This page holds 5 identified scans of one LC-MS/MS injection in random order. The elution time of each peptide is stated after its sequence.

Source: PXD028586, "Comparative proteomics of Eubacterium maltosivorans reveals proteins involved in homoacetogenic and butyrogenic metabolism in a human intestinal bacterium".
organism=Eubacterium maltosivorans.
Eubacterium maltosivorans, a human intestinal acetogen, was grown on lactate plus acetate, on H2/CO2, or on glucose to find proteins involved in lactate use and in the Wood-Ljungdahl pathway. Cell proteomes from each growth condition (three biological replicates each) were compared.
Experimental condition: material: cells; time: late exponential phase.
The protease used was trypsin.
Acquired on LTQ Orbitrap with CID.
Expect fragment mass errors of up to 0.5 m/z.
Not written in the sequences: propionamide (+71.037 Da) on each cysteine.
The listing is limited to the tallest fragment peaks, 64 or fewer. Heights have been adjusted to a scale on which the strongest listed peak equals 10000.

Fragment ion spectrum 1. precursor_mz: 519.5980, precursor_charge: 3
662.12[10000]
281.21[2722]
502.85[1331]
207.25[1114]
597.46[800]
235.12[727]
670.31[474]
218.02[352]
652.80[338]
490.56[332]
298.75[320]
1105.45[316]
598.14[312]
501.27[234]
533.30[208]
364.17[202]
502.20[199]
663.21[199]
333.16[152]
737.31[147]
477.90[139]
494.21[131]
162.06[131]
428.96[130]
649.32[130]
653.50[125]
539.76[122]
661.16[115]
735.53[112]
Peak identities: 207.25 [a2], 235.12 [b2], 333.16 [y3], 364.17 [b3], 597.46 [y10^2], 652.80 [y11-H2O^2], 662.12 [y11^2], 670.31 [b11^2], 737.31 [y6]
Peptide: SFEDVLEYLKDAK (0.99)
RT: 117.8 min

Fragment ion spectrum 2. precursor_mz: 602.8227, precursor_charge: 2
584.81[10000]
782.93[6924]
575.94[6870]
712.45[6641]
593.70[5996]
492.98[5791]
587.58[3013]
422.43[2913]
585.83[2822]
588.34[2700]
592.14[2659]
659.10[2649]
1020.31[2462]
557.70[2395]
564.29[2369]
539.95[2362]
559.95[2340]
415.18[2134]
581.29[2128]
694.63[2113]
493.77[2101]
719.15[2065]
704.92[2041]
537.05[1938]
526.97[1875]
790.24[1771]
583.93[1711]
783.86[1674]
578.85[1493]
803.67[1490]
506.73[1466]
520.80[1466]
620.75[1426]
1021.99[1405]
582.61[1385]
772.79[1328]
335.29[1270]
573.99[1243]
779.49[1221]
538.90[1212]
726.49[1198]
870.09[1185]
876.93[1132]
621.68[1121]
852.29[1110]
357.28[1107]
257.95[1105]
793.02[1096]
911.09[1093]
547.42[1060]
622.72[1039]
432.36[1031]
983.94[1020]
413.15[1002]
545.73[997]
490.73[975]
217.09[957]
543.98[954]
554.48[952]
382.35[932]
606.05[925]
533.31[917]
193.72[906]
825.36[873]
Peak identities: 415.18 [b4], 492.98 [y5], 593.70 [prec-H2O^2], 606.05 [y6], 712.45 [b7], 719.15 [y7], 790.24 [y8], 852.29 [b9-H2O], 870.09 [b9], 1020.31 [y10]
Peptide: LADDALIASTSK (0.99)
RT: 45.7 min

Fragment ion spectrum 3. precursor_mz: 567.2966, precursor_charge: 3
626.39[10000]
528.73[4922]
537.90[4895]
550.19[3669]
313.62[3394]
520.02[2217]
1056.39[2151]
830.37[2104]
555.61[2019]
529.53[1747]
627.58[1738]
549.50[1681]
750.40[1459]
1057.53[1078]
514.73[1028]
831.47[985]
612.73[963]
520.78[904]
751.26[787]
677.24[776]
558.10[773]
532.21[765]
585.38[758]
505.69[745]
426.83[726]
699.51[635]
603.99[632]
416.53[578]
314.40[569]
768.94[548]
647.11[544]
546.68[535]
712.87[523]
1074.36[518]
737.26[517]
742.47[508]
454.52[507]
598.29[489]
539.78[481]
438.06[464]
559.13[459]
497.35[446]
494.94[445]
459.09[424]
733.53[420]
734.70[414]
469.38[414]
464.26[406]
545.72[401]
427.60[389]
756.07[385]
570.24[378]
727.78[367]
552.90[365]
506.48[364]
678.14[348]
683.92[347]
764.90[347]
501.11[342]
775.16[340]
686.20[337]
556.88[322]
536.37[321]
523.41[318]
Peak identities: 313.62 [y5^2], 426.83 [y7^2], 528.73 [b9-H2O^2], 537.90 [b9^2], 550.19 [a5], 612.73 [y10^2], 626.39 [y5], 627.58 [y5 iso1], 699.51 [b12^2], 750.40 [y12^2], 830.37 [b7-H2O], 831.47 [b7-H2O iso1], 1056.39 [b9-H2O], 1057.53 [b9-H2O iso1], 1074.36 [b9]
Peptide: EAFETRNPEPILQR (0.99)
RT: 58.1 min

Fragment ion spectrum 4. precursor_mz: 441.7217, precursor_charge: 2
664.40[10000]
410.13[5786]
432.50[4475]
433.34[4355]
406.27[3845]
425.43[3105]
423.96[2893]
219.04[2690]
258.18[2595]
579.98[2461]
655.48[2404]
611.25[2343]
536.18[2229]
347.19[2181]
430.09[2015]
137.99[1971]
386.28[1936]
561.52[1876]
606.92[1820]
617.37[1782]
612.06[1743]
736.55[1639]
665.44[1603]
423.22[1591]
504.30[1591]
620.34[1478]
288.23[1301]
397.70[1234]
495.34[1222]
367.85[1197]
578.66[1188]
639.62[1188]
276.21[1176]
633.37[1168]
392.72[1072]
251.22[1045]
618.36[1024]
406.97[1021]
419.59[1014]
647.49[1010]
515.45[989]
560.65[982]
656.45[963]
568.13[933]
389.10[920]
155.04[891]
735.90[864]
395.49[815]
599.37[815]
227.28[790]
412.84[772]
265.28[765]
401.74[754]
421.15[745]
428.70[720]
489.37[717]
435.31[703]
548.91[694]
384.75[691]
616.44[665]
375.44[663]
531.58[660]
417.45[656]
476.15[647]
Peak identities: 219.04 [b2], 258.18 [y2-H2O], 276.21 [y2], 347.19 [b3], 389.10 [y3], 406.27 [y6^2], 432.50 [prec-H2O^2], 476.15 [b4-H2O], 536.18 [y4], 664.40 [y5], 665.44 [y5 iso1]
Peptide: AM[Oxidation]QFIEK (0.99)
RT: 16.7 min

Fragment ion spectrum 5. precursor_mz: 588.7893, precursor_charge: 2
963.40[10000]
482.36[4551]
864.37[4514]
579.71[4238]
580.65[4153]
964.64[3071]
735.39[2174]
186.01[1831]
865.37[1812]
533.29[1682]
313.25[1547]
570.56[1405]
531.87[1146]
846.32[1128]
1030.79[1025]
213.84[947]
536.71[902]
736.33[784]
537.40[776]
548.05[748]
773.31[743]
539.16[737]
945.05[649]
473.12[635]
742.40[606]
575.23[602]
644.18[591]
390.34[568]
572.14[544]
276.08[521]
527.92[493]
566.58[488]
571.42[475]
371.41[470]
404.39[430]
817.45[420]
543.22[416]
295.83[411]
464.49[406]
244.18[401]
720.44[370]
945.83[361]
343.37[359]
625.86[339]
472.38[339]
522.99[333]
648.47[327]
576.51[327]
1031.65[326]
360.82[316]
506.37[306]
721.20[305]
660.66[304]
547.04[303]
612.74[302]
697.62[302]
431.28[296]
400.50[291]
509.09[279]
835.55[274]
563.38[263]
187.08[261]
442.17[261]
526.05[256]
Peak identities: 186.01 [a2], 213.84 [b2], 276.08 [y2], 313.25 [b3], 404.39 [y3], 442.17 [b4], 482.36 [y8^2], 531.87 [y9^2], 533.29 [y4], 579.71 [prec-H2O^2], 644.18 [b6], 735.39 [y6], 736.33 [y6 iso1], 773.31 [b7], 846.32 [y7-H2O], 864.37 [y7], 865.37 [y7 iso1], 963.40 [y8]
Peptide: NVVESDEKEK (0.99)
RT: 6.3 min